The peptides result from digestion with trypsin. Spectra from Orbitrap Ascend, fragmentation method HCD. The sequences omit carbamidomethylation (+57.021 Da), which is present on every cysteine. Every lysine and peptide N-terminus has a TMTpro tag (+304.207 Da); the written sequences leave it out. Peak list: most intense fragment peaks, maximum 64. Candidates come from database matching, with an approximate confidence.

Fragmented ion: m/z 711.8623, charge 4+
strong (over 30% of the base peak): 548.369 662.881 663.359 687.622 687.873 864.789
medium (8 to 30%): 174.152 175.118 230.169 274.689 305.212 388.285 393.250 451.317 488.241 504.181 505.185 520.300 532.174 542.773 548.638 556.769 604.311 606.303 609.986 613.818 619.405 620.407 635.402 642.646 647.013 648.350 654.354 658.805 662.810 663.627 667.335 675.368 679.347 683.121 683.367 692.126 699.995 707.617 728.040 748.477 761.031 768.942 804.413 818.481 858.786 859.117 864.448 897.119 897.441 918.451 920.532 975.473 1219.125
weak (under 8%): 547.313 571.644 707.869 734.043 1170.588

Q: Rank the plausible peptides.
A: ANGQENGHVKS(ph)NGDLSPK (prob. 0.90)

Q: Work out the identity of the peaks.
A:
y1	451.317
y2	548.369
y2(2+)	274.689
y3	635.402
y4	748.477
y6	920.532
b3	547.313
b4	675.368
b5	804.413
b6	918.451
b7	975.473
b8(2+)	556.769
b9(2+)	606.303
b10(3+)	548.638
b11(3+)	604.311
b11-NH3(2+)	897.441
precursor-NH3(4+)	707.617
tag ion	305.212
precursor-NH3(4+) 13C	707.869

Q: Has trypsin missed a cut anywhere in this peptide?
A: The chain stayed uncut after K10, which makes 1.

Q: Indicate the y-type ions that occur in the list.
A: y1, y2, y3, y4 and y6.